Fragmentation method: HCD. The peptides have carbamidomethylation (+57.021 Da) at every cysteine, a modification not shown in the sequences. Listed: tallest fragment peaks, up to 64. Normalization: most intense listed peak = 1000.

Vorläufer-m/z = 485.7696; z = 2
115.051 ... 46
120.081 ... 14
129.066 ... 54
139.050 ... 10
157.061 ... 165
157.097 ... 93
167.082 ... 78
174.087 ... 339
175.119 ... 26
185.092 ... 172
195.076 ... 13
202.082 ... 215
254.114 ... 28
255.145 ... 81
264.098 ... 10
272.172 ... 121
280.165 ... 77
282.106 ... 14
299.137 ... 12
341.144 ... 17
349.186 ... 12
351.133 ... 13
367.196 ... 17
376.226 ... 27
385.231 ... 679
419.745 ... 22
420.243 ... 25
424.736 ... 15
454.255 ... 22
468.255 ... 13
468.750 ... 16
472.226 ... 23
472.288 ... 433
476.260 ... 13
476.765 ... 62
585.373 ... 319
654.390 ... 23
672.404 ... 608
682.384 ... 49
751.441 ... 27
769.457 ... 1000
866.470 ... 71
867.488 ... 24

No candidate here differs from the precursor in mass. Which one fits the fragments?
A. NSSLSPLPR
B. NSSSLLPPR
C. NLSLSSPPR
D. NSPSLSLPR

The answer is NSPSLSLPR, option D. Matched fragment ions of the b and y series: 5 for A, 5 for B, 2 for C and 9 for D.

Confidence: 99%
Fragment ions:
y7	769.457
y7^2+	385.231
y6	672.404
y4	472.288
a2	174.087
y5	585.373
b2	202.082
int. SP	185.092
y2	272.172
int. SP-CO	157.097
y2-NH3	255.145
int. SP-H2O	167.082
precursor-H2O^2+	476.765
y7-H2O	751.441
y7-H2O^2+	376.226
y1	175.119
y6-H2O	654.390
y8-H2O^2+	419.745
b3-NH3	282.106
b3	299.137